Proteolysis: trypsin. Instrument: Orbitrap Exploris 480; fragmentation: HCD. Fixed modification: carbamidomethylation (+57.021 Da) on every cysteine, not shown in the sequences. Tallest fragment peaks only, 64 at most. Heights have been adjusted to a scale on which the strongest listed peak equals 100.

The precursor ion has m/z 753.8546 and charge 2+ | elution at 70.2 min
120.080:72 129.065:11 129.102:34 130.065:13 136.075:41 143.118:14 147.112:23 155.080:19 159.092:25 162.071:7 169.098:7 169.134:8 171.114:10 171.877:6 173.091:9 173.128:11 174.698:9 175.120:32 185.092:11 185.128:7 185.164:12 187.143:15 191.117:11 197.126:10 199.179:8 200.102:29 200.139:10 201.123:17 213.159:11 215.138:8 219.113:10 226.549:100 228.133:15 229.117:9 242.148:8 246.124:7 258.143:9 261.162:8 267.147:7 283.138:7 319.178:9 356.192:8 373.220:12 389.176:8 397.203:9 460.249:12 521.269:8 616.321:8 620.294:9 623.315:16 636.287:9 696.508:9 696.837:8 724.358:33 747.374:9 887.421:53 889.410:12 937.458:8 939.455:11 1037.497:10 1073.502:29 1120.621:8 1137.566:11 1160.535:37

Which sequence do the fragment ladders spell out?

For the precursor at m/z 753.8546 in charge state 2+, the neutral mass is 1505.695 Da.

y ladder as read from the C-terminus, with water plus a proton (19.018) as the base:
y1 175.120: +156.102 = R
y3 373.220: +198.100 = a gap (could be P + T, in either order)
y4 460.249: +87.029 = S
y5 623.315: +163.066 = Y
y6 724.358: +101.043 = T
y7 887.421: +163.063 = Y
y8 1073.502: +186.081 = W
y9 1160.535: +87.033 = S
MH+ exceeds the last y ion by 346.17, corresponding to a gap (residues unknown)

b series read N-terminus first; origin at a proton (1.007):
b? 129.065: +128.058 = a gap (could be Q, or A + G, in either order)
b? 200.102: +71.037 = A
b? 620.294: +420.192 = a gap (residues unknown)

From b 200.102, y 1160.535 and the neutral mass: 147.07 = F

That gives {128.058}AFSWYTYS{198.100}R; these steps do not settle the rest.

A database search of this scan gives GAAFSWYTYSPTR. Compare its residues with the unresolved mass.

Gap 128.058 -> GA (128.059)
Gap 198.100 -> PT (198.100)
Whole peptide: calculated 1505.694 Da, measured 1505.695.

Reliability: firm
Assignments: 120.080 F immonium | 129.065 b2 | 136.075 Y immonium | 159.092 W immonium | 175.120 y1 | 185.092 int(SP) | 191.117 int(AF-CO) | 200.102 b3 | 219.113 int(AF) | 356.192 y3-NH3 | 373.220 y3 | 460.249 y4 | 620.294 b6 | 623.315 y5 | 724.358 y6 | 887.421 y7 | 1073.502 y8 | 1160.535 y9